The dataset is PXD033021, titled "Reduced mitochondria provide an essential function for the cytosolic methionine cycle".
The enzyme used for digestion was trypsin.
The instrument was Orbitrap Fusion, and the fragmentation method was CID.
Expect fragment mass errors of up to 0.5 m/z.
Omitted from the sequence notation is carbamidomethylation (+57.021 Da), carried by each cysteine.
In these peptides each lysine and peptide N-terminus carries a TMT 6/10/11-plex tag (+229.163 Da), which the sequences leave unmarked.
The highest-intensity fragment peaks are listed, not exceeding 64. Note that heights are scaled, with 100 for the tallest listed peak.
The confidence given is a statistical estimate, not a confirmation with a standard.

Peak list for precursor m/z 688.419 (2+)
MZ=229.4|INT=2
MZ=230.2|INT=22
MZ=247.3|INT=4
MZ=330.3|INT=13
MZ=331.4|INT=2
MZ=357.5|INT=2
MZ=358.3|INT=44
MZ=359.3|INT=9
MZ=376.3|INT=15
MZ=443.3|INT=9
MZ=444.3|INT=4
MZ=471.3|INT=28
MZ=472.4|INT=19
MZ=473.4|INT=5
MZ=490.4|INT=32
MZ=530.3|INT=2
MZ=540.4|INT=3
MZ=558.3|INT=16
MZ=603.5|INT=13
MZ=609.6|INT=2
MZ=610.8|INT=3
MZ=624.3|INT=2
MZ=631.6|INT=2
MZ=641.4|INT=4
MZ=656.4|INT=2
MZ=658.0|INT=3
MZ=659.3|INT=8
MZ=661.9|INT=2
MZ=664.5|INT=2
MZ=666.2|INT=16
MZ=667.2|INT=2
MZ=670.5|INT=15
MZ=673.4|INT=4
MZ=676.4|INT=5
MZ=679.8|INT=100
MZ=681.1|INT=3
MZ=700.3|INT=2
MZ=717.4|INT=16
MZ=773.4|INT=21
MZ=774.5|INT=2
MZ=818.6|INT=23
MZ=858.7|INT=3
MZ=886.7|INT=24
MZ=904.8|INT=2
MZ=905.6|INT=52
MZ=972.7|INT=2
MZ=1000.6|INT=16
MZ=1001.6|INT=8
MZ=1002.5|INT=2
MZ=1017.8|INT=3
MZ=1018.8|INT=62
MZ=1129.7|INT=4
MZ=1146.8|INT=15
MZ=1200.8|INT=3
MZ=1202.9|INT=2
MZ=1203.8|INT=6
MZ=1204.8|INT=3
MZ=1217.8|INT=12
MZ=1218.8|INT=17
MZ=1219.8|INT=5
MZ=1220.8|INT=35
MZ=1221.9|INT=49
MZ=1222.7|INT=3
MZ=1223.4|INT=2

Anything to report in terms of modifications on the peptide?
Nope.

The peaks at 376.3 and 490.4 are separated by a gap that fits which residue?
Difference 114.1, in line with asparagine (N) (residue mass 114.0).

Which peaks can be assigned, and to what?
m/z 679.8: p-H2O++
m/z 1018.8: y7
m/z 905.6: y6
m/z 358.3: b1 or y1-H2O
m/z 490.4: y2
m/z 471.3: b2
m/z 886.7: b6
m/z 818.6: y5
m/z 773.4: b5
m/z 558.3: b3
m/z 717.4: y4
m/z 1000.6: b7
m/z 376.3: y1
m/z 330.3: a1
m/z 603.5: y3
m/z 443.3: a2
m/z 1001.6: b7 M+1
m/z 659.3: b4
m/z 641.4: b4-H2O
m/z 540.4: b3-H2O
m/z 774.5: b5 M+1
m/z 530.3: a3

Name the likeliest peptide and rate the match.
{"QLSTNINK": "99%"}

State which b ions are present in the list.
b2, b3, b4, b5, b6 and b7.

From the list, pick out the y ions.
y1, y2, y3, y4, y5, y6 and y7.

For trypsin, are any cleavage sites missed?
No.